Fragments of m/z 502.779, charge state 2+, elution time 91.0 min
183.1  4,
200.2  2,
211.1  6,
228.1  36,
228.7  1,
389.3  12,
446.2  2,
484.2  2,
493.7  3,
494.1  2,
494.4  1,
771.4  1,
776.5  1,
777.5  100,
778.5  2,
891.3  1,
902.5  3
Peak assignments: a2 (200.2); b2-NH3 (211.1); b2 (228.1); y6(2+) (389.3); y7(2+) (446.2); precursor-H2O(2+) (493.7); b6 (771.4); y6 (777.5); y6 13C (778.5)
Top hit: INPWFLSK
Assignment confidence: very strong, 99%
Also possible: -
Chemical formula: C50H73N11O11 | Monoisotopic mass: 1003.5491 Da | Share of listed intensity explained: 91% | Bond coverage: 3 of 7 | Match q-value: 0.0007 | Source protein: Carbamoyl-phosphate synthase (glutamine-hydrolyzing) (AB1Y20_015083, A0AB34JXG6) | Protein positions: 905-912 | Measured neutral mass: 1003.543 Da

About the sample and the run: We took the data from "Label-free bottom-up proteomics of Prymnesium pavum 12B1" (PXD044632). Sample origin: Prymnesium parvum. Sample conditions: strain: 12B1; material: lyophilized cell pellet; extract: tryptic peptides (urea/SDS lysate). The proteins were cleaved with trypsin. Instrument and fragmentation method: Orbitrap Fusion, CID. Fragment tolerance: 0.5 m/z.